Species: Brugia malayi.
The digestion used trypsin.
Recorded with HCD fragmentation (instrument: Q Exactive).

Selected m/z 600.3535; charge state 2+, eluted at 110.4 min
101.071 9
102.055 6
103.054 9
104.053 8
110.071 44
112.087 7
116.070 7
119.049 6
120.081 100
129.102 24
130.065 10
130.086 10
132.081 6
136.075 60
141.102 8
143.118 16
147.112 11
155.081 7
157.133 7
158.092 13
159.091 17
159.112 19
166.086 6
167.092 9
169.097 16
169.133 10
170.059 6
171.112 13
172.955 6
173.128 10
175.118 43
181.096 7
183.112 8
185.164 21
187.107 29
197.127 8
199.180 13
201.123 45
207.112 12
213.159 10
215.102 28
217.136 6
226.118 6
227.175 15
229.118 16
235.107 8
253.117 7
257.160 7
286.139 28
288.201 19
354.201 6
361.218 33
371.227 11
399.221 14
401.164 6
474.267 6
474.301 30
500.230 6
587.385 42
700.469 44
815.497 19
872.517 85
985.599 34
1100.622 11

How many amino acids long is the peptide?
Number of residues: 11.

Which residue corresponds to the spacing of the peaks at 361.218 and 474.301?
A residue mass of 113.084, that of leucine or isoleucine (L/I), matches the observed gap of 113.083.

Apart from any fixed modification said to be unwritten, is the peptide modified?
Nope.

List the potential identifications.
VDIGDILISVR
Estimated confidence: 99%
Competing matches: none in contention

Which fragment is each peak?
* 112.087 = R-NH3 immonium
* 158.092 = y1-NH3
* 175.118 = y1
* 187.107 = a2
* 215.102 = b2
* 257.160 = y2-NH3
* 286.139 = int. DIG
* 361.218 = y3
* 399.221 = int. IGDI
* 401.164 = int. DIGD
* 474.301 = y4
* 500.230 = b5
* 587.385 = y5
* 700.469 = y6
* 815.497 = y7
* 872.517 = y8
* 985.599 = y9
* 1100.622 = y10